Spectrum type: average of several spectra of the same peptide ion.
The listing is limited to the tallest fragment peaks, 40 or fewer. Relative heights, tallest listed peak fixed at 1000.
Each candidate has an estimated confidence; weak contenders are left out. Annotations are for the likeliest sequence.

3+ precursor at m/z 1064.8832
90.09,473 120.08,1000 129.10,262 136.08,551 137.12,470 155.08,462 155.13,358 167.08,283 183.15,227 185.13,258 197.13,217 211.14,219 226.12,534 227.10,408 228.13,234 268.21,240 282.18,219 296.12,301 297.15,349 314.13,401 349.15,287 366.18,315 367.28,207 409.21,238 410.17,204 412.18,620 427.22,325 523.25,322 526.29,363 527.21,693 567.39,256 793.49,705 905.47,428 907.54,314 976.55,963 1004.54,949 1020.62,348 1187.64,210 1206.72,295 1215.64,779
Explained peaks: b8-18 = 976.55 | b10-18 = 1187.64 | immonium F = 120.08 | immonium Y = 136.08
Top candidate: LYDRLFSVPNPGAADDF(deam)LSVIN(deam)PESLVIK(deam)
Confidence in the match: 0.30
Competing matches: LYDRLFSVPN(deam)PGAADDF(deam)LSVINPESLVIK(deam), 0.25; something unlisted, 0.45
These differ only in where the modification sits.

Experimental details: Source species: Escherichia coli. Acquired with HCD fragmentation.